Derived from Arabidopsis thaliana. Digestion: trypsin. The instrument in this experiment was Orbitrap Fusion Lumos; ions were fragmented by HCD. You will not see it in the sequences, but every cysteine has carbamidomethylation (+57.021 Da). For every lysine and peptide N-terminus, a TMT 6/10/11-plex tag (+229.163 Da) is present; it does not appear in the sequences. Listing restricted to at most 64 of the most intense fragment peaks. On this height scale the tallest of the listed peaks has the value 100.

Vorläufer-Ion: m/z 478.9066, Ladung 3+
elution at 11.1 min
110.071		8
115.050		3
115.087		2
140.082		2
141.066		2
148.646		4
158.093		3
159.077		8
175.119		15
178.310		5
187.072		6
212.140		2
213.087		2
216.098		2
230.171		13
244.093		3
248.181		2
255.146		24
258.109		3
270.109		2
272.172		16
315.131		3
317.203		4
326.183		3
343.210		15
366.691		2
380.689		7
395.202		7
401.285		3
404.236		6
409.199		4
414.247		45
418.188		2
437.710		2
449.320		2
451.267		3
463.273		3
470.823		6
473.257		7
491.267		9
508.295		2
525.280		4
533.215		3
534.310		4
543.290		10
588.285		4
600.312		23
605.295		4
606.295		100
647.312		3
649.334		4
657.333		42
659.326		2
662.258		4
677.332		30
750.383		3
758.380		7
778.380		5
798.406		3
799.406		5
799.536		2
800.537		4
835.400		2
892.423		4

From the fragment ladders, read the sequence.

Given a precursor m/z of 478.9066 and a charge of 3+, the neutral mass equals 1433.698 Da.

With water plus a proton (19.018) as the starting point, the y ladder from the C-terminus reads:
y1 175.119: +156.101 = R
y2 272.172: +97.053 = P
y3 343.210: +71.038 = A
y4 414.247: +71.037 = A
y5 543.290: +129.043 = E
y6 600.312: +57.022 = G
y7 657.333: +57.021 = G
y8 758.380: +101.047 = T
Going from the last y ion to the whole peptide (MH+): 676.33 = a gap, not read here

Starting from a proton (1.007), the b series reads from the N-terminus:
b1 317.203: +316.196 = S with the terminal +229.16
b2 404.236: +87.033 = S
b3 491.267: +87.031 = S
b4 606.295: +115.028 = D
b5 677.332: +71.037 = A
b6 778.380: +101.048 = T
b7 835.400: +57.020 = G
b8 892.423: +57.023 = G

The matched peptide reads SSSDATGGEAAPR and has a calculated mass of 1433.695 Da.

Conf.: 99%
Interpreted peaks: 175.119: y1+ | 272.172: y2+ | 343.210: y3+ | 414.247: y4+ | 543.290: y5+ | 600.312: y6+ | 657.333: y7+ | 758.380: y8+ | 317.203: b1+ | 404.236: b2+ | 491.267: b3+ | 606.295: b4+ | 677.332: b5+ | 778.380: b6+ | 835.400: b7+ | 892.423: b8+ | 158.093: y1-NH3+ | 255.146: y2-NH3+ | 326.183: y3-NH3+ | 525.280: y5-H2O+ | 473.257: b3-H2O+ | 588.285: b4-H2O+ | 659.326: b5-H2O+ | 463.273: a3+ | 649.334: a5+ | 750.383: a6+ | 115.050: int. GG | 141.066: int. TG-H2O | 159.077: int. TG | 187.072: int. DA | 216.098: int. TGG | 244.093: int. GGE | 258.109: int. GEA | 315.131: int. GGEA | 230.171: tag ion